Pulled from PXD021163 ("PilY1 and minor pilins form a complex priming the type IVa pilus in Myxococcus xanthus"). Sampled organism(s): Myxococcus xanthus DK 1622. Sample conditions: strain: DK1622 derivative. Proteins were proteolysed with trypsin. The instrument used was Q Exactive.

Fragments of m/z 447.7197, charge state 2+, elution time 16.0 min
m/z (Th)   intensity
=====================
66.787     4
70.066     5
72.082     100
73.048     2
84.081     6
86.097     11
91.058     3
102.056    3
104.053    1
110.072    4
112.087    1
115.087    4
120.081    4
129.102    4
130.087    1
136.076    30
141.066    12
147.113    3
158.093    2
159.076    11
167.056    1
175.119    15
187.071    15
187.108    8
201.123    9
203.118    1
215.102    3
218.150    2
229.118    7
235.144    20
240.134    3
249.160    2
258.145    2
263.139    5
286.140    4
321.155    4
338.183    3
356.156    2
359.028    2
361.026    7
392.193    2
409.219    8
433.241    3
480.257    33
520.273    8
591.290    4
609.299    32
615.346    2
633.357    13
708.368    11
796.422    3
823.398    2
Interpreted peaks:
175.119	y1 +R
338.183	y2 +Y
409.219	y3 +A
480.257	y4 +A
609.299	y5 +E
708.368	y6 +V
823.398	y7 +D
187.071	b2 +AD
286.140	b3 +V
158.093	y1-NH3
321.155	y2-NH3
392.193	y3-NH3
591.290	y5-H2O
159.076	a2
258.145	a3
187.108	DV-CO internal
201.123	VE-CO internal
215.102	DV internal
229.118	VE internal
72.082	immonium V
102.056	immonium E
112.087	immonium R-NH3
136.076	immonium Y
Possible sequences:
1) ADVEAAYR (high)
Modified residues: none | Error: +0.6 ppm | Intensity explained: 69% | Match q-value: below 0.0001 | Protein: Ribosomal protein L11 methyltransferase (prmA, Q1DD74) | Location: 259-266 | Precursor neutral mass: 893.425 Da | Order taken from the database: none
Likely also present: VYLSGGTAK/2 at m/z 448.25, with y1 147.113, y2 218.150, b2 263.139, y5 433.241, b5 520.273, y7 633.357, y8 796.422